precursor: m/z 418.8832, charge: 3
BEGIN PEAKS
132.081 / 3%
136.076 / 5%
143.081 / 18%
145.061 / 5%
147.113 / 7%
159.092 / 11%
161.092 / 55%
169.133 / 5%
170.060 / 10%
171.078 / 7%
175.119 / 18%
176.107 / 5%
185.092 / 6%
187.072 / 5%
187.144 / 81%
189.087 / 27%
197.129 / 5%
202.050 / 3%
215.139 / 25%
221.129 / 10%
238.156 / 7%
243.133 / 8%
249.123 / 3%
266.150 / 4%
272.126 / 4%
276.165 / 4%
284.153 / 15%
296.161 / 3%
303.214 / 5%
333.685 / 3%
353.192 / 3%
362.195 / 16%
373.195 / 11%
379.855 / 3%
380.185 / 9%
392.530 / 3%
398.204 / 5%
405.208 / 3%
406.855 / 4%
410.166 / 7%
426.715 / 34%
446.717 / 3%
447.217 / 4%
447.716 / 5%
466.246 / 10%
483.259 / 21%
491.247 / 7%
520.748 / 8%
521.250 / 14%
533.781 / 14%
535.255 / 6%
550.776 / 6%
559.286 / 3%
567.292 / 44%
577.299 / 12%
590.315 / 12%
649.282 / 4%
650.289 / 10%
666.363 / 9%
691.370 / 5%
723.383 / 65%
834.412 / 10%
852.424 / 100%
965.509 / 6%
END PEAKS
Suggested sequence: TSTIEGVTM[+31.9898]KR
Assignment confidence: highly likely
Modifications: dioxidation on M9
Theoretical neutral mass: 1253.6286 Da
Error: -0.6 ppm
Share of listed intensity explained: 71%
Source protein: Secretory-abundant heat soluble protein 2 (SAHS2, J7MAN2)
Taxon: Ramazzottius varieornatus
Precursor neutral mass: 1253.628 Da
Fragment annotation:
BEGIN PEAKS
132.081 / 3% "?"
136.076 / 5% "?"
143.081 / 18% "?"
145.061 / 5% "?"
147.113 / 7% "?"
159.092 / 11% "?"
161.092 / 55% "a2"
169.133 / 5% "?"
170.060 / 10% "?"
171.078 / 7% "b2-H2O"
175.119 / 18% "y1"
176.107 / 5% "?"
185.092 / 6% "?"
187.072 / 5% "internal EG"
187.144 / 81% "internal TI-CO"
189.087 / 27% "b2"
197.129 / 5% "internal TI-H2O"
202.050 / 3% "?"
215.139 / 25% "internal TI"
221.129 / 10% "?"
238.156 / 7% "?"
243.133 / 8% "internal IE"
249.123 / 3% "?"
266.150 / 4% "?"
272.126 / 4% "b3-H2O"
276.165 / 4% "?"
284.153 / 15% "y4^2"
296.161 / 3% "?"
303.214 / 5% "y2"
333.685 / 3% "y5^2"
353.192 / 3% "y6-H2O^2"
362.195 / 16% "y6^2"
373.195 / 11% "?"
379.855 / 3% "?"
380.185 / 9% "?"
392.530 / 3% "?"
398.204 / 5% "?"
405.208 / 3% "?"
406.855 / 4% "?"
410.166 / 7% "?"
426.715 / 34% "y7^2"
446.717 / 3% "?"
447.217 / 4% "?"
447.716 / 5% "?"
466.246 / 10% "y3"
483.259 / 21% "y8^2"
491.247 / 7% "?"
520.748 / 8% "?"
521.250 / 14% "?"
533.781 / 14% "y9^2"
535.255 / 6% "?"
550.776 / 6% "?"
559.286 / 3% "?"
567.292 / 44% "y4"
577.299 / 12% "y10^2"
590.315 / 12% "?"
649.282 / 4% "?"
650.289 / 10% "?"
666.363 / 9% "y5"
691.370 / 5% "?"
723.383 / 65% "y6"
834.412 / 10% "y7-H2O"
852.424 / 100% "y7"
965.509 / 6% "y8"
END PEAKS

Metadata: The study's record names Ramazzottius varieornatus and Hypsibius exemplaris. Experimental condition: material: storage cells; treatment: starved 48 h. The enzyme used for digestion was trypsin. Measured on Orbitrap Exploris 480 (HCD).